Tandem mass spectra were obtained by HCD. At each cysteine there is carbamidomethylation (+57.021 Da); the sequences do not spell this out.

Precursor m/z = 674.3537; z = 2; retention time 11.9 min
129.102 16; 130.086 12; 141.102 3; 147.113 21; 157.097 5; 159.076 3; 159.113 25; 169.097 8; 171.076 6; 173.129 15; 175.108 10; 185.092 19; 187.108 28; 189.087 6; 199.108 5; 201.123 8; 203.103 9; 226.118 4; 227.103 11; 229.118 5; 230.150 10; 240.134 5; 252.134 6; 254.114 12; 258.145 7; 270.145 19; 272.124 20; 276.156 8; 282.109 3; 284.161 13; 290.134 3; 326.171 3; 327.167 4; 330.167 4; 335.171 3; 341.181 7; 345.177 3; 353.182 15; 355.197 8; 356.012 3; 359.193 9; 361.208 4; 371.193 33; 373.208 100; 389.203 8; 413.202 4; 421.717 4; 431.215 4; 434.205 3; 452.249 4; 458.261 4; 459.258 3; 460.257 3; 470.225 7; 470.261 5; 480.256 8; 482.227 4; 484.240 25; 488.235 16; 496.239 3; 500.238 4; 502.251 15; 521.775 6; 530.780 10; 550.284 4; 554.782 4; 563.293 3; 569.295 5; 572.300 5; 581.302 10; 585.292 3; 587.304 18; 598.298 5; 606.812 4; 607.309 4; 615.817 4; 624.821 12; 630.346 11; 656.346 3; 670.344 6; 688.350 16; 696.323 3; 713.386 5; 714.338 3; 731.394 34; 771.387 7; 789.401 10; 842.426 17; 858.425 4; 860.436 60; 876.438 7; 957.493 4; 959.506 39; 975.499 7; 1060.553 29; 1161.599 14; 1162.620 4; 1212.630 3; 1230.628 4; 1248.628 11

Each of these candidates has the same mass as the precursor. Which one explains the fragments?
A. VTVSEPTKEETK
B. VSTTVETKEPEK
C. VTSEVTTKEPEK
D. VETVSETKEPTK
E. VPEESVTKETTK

Answer: B, VSTTVETKEPEK. Tally of matched b and y ions: 4 for A, 18 for B, 12 for C, 6 for D and 4 for E.

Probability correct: 0.99
Fragment assignments: 129.102 -> y1-H2O, 130.086 -> y1-NH3, 147.113 -> y1, 159.113 -> a2, 169.097 -> b2-H2O, 171.076 -> int. ST-H2O, 173.129 -> int. TV-CO, 175.108 -> int. TT-CO, 185.092 -> int. TT-H2O, 187.108 -> b2, 189.087 -> int. ST, 199.108 -> int. EP-CO, 201.123 -> int. TV, 203.103 -> int. TT, 227.103 -> int. EP, 229.118 -> int. VE, 230.150 -> int. TK, 258.145 -> y2-H2O, 270.145 -> b3-H2O, 272.124 -> int. STT-H2O, 276.156 -> y2, 290.134 -> int. STT, 330.167 -> int. TVE, 341.181 -> int. ETK-H2O, 355.197 -> y3-H2O, 359.193 -> int. ETK, 361.208 -> a4, 371.193 -> b4-H2O, 373.208 -> y3, 389.203 -> b4, 421.717 -> y7-H2O++, 431.215 -> int. TTVE, 458.261 -> int. VETK, 470.261 -> b5-H2O, 480.256 -> y8++, 484.240 -> y4-H2O, 488.235 -> int. ETKE, 502.251 -> y4, 521.775 -> y9-H2O++, 530.780 -> y9++, 572.300 -> y10-H2O++, 581.302 -> y10++, 615.817 -> y11-H2O++, 624.821 -> y11++, 630.346 -> y5, 713.386 -> y6-H2O, 731.394 -> y6, 842.426 -> y7-H2O, 860.436 -> y7, 957.493 -> b9-H2O, 959.506 -> y8, 975.499 -> b9, 1060.553 -> y9, 1161.599 -> y10, 1230.628 -> y11-H2O, 1248.628 -> y11